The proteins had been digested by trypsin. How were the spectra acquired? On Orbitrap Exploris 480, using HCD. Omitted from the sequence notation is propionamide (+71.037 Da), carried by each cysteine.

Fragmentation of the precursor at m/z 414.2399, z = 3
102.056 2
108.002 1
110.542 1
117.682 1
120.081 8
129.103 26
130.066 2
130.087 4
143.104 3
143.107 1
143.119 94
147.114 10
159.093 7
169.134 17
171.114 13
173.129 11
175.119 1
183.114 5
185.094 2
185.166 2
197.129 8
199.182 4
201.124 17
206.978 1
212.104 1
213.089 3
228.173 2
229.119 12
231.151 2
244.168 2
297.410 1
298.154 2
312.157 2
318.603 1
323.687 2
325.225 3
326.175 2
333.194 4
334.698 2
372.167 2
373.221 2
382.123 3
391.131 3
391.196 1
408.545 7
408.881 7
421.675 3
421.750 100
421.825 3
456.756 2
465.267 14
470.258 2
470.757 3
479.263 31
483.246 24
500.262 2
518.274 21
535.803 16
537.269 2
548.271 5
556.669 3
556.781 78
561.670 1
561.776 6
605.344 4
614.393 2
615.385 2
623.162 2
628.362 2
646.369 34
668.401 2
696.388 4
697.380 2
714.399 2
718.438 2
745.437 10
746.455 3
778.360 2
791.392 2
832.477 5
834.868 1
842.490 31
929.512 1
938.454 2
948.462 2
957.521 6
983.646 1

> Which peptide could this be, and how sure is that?
GLIDPVKGQWK
Assignment confidence: 99%
Alternatives: nothing close

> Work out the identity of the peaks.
{"y1-H2O": 129.103, "y1-NH3": 130.087, "a2": 143.119, "y1": 147.114, "imm(W)": 159.093, "int(PV-CO)": 169.134, "b2": 171.114, "int(DP-CO)": 185.094, "int(PV)": 197.129, "int(ID-CO)": 201.124, "int(DP)": 213.089, "int(VK)": 228.173, "int(ID)": 229.119, "int(DPV)": 312.157, "y5++": 323.687, "int(PVK)": 325.225, "int(IDP)": 326.175, "y2": 333.194, "int(GQW)": 372.167, "y6++": 373.221, "y7++": 421.750, "y8-H2O++": 470.258, "y8++": 479.263, "y4-H2O": 500.262, "y4": 518.274, "y9++": 535.803, "y5": 646.369, "int(PVKGQW)": 696.388, "y6": 745.437, "y7": 842.490, "y8": 957.521}

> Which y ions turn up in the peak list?
y1, y2, y4, y5, y6, y7, y8 and y9.